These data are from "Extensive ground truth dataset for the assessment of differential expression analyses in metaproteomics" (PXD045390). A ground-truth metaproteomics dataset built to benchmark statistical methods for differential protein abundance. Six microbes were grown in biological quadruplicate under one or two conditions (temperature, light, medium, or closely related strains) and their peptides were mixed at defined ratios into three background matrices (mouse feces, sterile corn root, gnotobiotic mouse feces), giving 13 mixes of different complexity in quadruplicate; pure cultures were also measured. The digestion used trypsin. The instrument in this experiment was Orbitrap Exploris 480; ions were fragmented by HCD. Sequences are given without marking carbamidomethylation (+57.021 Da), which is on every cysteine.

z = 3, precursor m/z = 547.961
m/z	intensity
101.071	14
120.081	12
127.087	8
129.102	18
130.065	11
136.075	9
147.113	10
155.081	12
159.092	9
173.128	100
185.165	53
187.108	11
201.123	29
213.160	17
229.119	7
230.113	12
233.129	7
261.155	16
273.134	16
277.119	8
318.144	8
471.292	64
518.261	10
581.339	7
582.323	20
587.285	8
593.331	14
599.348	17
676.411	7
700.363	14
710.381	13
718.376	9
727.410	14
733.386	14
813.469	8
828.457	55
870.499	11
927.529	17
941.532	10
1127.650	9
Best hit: VLDEPFAGHAVLFAR
Confidence: strong
Modified residues: none; Elemental formula: C77H116N20O20; Monoisotopic mass: 1640.8675 Da; Bond coverage: 6 of 14; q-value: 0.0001
Marked peaks:
  120.081 imm F
  185.165 a(2)
  213.160 b(2)
  593.331 y(11)++
  676.411 y(6)
  813.469 y(7)
  870.499 y(8)
  941.532 y(9)